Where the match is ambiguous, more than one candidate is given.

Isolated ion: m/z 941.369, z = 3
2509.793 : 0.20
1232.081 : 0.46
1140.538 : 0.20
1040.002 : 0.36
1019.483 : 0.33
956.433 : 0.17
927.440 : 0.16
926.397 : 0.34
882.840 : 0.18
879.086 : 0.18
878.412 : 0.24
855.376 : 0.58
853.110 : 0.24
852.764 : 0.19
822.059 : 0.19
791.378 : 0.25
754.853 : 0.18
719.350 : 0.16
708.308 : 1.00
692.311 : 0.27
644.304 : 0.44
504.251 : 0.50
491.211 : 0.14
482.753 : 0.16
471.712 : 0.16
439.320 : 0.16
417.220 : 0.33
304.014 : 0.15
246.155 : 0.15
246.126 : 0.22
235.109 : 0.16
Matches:
1. GWNNDGWGDGWGDGSGDFSFGM(+15.99)SGNAR	0.60
Peak identities:
708.308 → y7
855.376 → y8
504.251 → y5
417.220 → y4
791.378 → y8-CH4SO
878.412 → y9-CH4SO
471.712 → y9^2
246.155 → y2

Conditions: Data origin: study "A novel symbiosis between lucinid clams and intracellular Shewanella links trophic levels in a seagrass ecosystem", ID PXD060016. Sample conditions: organism: Loripes orbiculatus with symbionts (Candidatus Thiodiazotropha taylori, Shewanella sp.); material: gill tissue; setting: intertidal seagrass sediment. Peptides were generated by digestion with trypsin. Recorded with HCD fragmentation (instrument: Q Exactive HF).